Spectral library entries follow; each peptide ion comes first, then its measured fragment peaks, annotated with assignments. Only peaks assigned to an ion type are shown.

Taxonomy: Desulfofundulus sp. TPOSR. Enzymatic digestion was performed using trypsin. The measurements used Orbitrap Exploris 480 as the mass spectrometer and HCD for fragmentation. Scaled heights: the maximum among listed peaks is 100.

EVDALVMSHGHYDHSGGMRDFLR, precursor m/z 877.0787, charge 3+
102.056 7 = a1, 175.119 19 = y1, 201.125 39 = a2, 211.109 7 = b2-H2O, 229.119 11 = b2, 300.158 8 = DAL internal
326.136 22 = b3-H2O, 344.147 18 = b3, 397.172 21 = b4-H2O, 415.185 37 = b4, 435.275 18 = y3, 500.276 10 = a5
510.257 8 = b5-H2O, 528.268 30 = b5, 588.293 51 = y10²⁺, 627.337 15 = b6, 727.338 9 = y12²⁺, 762.694 24 = y20³⁺
795.865 10 = y13²⁺, 796.373 11 = y13²⁺ M+1, 801.042 11 = y21³⁺, 801.371 28 = y21³⁺ M+1, 824.381 35 = y14²⁺, 871.075 45 = prec-H2O³⁺
892.906 35 = y15²⁺, 893.410 46 = y15²⁺ M+1, 927.921 7 = y16-NH3²⁺, 936.424 48 = y16²⁺, 936.927 69 = y16²⁺ M+1, 993.443 7 = y17-NH3²⁺
993.939 14 = y17-NH3²⁺ M+1, 1001.947 100 = y17²⁺, 1042.475 6 = y18-H2O²⁺, 1042.973 14 = y18-NH3²⁺, 1051.483 70 = y18²⁺, 1108.036 23 = y19²⁺
1143.543 16 = y20²⁺, 1175.569 24 = y10, 1201.051 32 = y21²⁺, 1454.655 10 = b13
Certainty: confident

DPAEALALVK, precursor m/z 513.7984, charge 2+
147.114 21 = y1, 185.093 100 = a2, 213.089 63 = b2, 266.117 21 = b3-H2O, 284.125 43 = b3, 385.210 19 = AEAL internal
413.172 23 = b4, 430.307 35 = y4, 447.281 21 = y9-H2O²⁺, 456.283 66 = y9²⁺, 543.389 36 = y5, 614.428 69 = y6
743.468 78 = y7, 814.505 92 = y8
Certainty: confident

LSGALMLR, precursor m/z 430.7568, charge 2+
173.129 27 = a2, 175.120 30 = y1, 201.124 23 = b2, 240.135 7 = b3-H2O, 288.204 8 = y2, 419.244 12 = y3
532.327 22 = y4, 603.368 7 = y5, 660.388 80 = y6, 729.416 5 = y7-H2O, 747.421 100 = y7
Certainty: confident

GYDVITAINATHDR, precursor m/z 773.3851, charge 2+
110.072 9 = imm(H), 136.077 17 = imm(Y), 175.119 21 = y1, 193.098 11 = a2, 215.141 11 = IT internal, 221.094 8 = b2
336.121 72 = b3, 407.192 23 = a4, 435.189 23 = b4, 499.755 8 = y9²⁺, 528.253 15 = y4, 713.333 31 = y6
826.424 27 = y7, 897.454 41 = y8, 998.509 100 = y9, 1111.593 41 = y10
Certainty: probable

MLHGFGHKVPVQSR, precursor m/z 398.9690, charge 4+
104.053 19 = imm(M), 110.072 9 = imm(H), 120.081 8 = imm(F), 175.120 5 = y1, 217.138 12 = a2, 245.132 4 = b2
262.152 13 = y2, 293.670 5 = y5²⁺, 368.866 5 = b10³⁺, 373.188 11 = y3-NH3, 390.206 100 = y3, 454.735 4 = b8²⁺
586.334 22 = y5
Certainty: confident